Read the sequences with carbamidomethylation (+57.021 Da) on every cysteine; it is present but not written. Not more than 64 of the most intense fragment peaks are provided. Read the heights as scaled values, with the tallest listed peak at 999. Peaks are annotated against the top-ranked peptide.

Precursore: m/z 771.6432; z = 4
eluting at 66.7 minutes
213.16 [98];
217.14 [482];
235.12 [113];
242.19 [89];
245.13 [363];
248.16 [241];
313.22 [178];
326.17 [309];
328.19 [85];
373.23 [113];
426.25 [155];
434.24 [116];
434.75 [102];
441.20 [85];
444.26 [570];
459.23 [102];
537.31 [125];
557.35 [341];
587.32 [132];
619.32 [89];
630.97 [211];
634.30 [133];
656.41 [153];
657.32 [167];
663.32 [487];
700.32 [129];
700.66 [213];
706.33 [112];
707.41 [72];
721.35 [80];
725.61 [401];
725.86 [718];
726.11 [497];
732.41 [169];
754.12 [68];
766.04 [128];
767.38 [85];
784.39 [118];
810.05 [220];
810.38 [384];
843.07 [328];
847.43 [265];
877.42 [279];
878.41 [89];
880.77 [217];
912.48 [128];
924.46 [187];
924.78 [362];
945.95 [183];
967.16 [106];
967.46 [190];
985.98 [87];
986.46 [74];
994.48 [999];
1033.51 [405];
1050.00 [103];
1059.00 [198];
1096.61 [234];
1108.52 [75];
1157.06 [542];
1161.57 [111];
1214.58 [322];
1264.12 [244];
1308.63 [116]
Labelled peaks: y2 at 248.16 | y3 at 434.24 | y5 at 619.32 | y6 at 732.41 | y7 at 847.43 | y8 at 1033.51 | y9 at 1161.57 | y10 at 1308.63 | y12++ at 784.39 | y14++ at 877.42 | y15++ at 945.95 | y15+++ at 630.97 | y16++ at 994.48 | y16+++ at 663.32 | y17++ at 1059.00 | y17+++ at 706.33 | y19++ at 1157.06 | y20++ at 1214.58 | y20+++ at 810.05 | y21++ at 1264.12 | y21+++ at 843.07 | y22+++ at 880.77 | y23+++ at 924.46 | y24++++ at 725.61 | b3 at 313.22 | b4 at 444.26 | b5 at 557.35 | b6 at 656.41 | b8++ at 434.75 | b10 at 1096.61 | y17-H2O++ at 1050.00 | b4-H2O at 426.25 | prec-NH3++++ at 767.38 | internal-IV at 213.16 | internal-MI-CO at 217.14 | internal-PH at 235.12 | internal-LK at 242.19 | internal-MI at 245.13 | internal-PVE at 326.17 | internal-IVD at 328.19 | internal-LKM at 373.23 | internal-DPVE at 441.20 | internal-MIVD at 459.23 | y24++++ M+1 at 725.86 | y24++++ M+2 at 726.11 | y20+++ M+1 at 810.38 | y23+++ M+1 at 924.78
Call: ALKMIVDPVEPHGEMKFQWDLNAWTK
Estimated confidence: firm, 99%
PTMs: none; Formula: C142H215N35O38S2; Monoisotopic mass: 3082.5409 Da; Share of listed intensity explained: 86%; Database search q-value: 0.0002; Taxon: Homo sapiens; Order not shown by the fragments: A1-L2, G13-E14, M15-K16, N22-A23, T25-K26

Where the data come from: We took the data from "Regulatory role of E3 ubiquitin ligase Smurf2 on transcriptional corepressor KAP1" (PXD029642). Sampled organism(s): Homo sapiens. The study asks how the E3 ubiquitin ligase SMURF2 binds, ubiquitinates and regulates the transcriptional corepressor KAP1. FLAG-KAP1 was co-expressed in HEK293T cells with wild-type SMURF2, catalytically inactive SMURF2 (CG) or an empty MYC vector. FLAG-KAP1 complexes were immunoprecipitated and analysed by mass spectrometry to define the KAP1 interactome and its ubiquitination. Sample conditions: strain: HEK293T; material: cells; genotype: FLAG-KAP1 overexpression. Cleaved with trypsin. Instrument = Q Exactive; fragmentation = HCD.